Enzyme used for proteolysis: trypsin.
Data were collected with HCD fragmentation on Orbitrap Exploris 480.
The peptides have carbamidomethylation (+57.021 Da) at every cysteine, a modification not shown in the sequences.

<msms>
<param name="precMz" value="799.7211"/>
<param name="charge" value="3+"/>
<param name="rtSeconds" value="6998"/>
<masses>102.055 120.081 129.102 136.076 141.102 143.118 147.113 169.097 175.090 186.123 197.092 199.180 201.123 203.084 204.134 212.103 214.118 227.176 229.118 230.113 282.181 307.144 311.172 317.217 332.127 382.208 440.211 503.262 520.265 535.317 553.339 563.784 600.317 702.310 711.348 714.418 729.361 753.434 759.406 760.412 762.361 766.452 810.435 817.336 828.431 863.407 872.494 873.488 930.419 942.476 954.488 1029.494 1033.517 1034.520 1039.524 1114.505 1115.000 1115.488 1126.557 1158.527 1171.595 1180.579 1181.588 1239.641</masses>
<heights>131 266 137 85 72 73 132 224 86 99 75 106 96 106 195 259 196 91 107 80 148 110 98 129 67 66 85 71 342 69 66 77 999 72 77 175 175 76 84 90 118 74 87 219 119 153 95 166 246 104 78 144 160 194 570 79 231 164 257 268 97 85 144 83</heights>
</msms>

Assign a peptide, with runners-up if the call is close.
MAEEAGLDLVEISPNVEPPVCK
Probability correct: 90%
Alternatives: none

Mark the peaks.
600.317 y5, 1039.524 y9, 520.265 y9^2, 1158.527 b11, 212.103 PN internal, 1126.557 y10, 930.419 b9, 817.336 b8, 214.118 NV internal, 729.361 y6, 1033.517 y19^2, 1029.494 b10, 129.102 y1-H2O, 147.113 y1, 102.055 imm. E, 828.431 y7, 307.144 y2, 203.084 b2, 942.476 y8, 186.123 NV-CO internal, 311.172 PNV internal, 201.123 IS internal, 175.090 a2, 440.211 PNVE internal, 1239.641 y11, 711.348 y6-H2O, 563.784 y10^2, 702.310 b7, 503.262 y4, 332.127 b3
Probable co-eluting peptide: LDKSPAFILTQFGLTGDNVTEK [z=3] - 229.118 b2, 759.406 b7, 762.361 y7, 863.407 y8, 1180.579 y11